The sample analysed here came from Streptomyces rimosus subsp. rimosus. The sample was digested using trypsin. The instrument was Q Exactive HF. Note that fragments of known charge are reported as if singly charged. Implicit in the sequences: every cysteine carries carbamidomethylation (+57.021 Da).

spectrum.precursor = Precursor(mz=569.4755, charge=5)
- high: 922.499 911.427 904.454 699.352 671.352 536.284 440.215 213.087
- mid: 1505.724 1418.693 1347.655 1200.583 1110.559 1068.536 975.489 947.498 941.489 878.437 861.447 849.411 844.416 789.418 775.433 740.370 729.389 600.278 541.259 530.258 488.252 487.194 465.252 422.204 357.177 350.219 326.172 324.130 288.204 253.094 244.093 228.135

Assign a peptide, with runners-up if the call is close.
VLHDAYPDLNEASAFDQIDKAPEER
Posterior probability: 0.99
Close rivals: nothing close

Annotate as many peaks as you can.
int(PD) (213.09), int(LN) (228.14), int(NE) (244.09), int(HD) (253.09), int(HDA) (324.13), int(PDL) (326.17), b3 (350.22), int(LNE) (357.18), int(PDLN) (440.22), int(HDAY) (487.19), y4 (530.26), b5 (536.28), a6 (671.35), b6 (699.35), y6 (729.39), y7 (844.42), b8 (911.43), y9-NH3 (1068.54), y10 (1200.58), y11 (1347.66), y12 (1418.69), y13 (1505.72)

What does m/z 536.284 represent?
m/z 536.284 is assigned as b5, that is, the first 5 residues (VLHDA), charge 1+.